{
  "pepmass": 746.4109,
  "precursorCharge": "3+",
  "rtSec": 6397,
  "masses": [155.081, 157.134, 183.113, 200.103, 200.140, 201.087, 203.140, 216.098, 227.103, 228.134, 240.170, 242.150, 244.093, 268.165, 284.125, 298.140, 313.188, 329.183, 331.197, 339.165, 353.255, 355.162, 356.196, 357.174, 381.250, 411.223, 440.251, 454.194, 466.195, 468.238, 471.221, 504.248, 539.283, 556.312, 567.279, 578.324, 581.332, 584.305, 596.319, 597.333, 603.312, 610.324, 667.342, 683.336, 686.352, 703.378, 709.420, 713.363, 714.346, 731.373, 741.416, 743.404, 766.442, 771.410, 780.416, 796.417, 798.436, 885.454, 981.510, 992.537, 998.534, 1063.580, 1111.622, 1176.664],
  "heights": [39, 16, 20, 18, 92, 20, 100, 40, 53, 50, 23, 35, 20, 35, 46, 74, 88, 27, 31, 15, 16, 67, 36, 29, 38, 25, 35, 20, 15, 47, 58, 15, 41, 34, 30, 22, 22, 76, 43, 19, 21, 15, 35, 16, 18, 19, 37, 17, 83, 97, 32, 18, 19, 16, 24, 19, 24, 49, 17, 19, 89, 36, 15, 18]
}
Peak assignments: [(155.081, "int. PG"), (200.103, "int. QA"), (200.140, "a2+"), (201.087, "int. EA"), (203.140, "y2+"), (216.098, "int. SQ"), (227.103, "int. PE"), (228.134, "b2+"), (242.150, "int. LQ"), (244.093, "int. QD"), (268.165, "int. PGI"), (284.125, "int. GPE"), (298.140, "int. PEA"), (313.188, "y3-H2O+"), (329.183, "int. ISQ"), (331.197, "y3+"), (339.165, "b3-NH3+"), (355.162, "int. GPEA"), (356.196, "b3+"), (381.250, "int. PGII"), (411.223, "int. PEAI"), (454.194, "b4-NH3+"), (471.221, "b4+"), (504.248, "int. QDLF"), (539.283, "int. PEAIQ"), (556.312, "a5+"), (567.279, "b5-NH3+"), (584.305, "b5+"), (610.324, "int. PEAIQA"), (703.378, "a6+"), (713.363, "b6-H2O+"), (714.346, "b6-NH3+"), (731.373, "b6+"), (741.416, "y7+"), (780.416, "y8-H2O+"), (798.436, "y8+"), (885.454, "b8+"), (981.510, "b9-NH3+"), (998.534, "b9+"), (1111.622, "b10+")]
Plausible peptides:
1. NLQDLFPGIISQLGPEAIQAL, probability 99%
Elemental formula: C102H165N25O31; Precursor mass error: +0.2 ppm; Share of listed intensity explained: 75%; Cleavages seen: 12 of 20; Species: Saccharomyces cerevisiae; Neutral mass: 2236.211 Da

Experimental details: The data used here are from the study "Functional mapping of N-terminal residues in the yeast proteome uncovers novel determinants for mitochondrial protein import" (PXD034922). Material from Saccharomyces cerevisiae was analysed. Conditions of this sample: strain: BY4741; material: cells; genotype: NAT3-protein A tagged; treatment: bait Nat3p (NatB); extract: IgG affinity purification of translating ribosomes (sel-TRAP). Protein cleavage by trypsin. These are HCD spectra acquired on Q Exactive.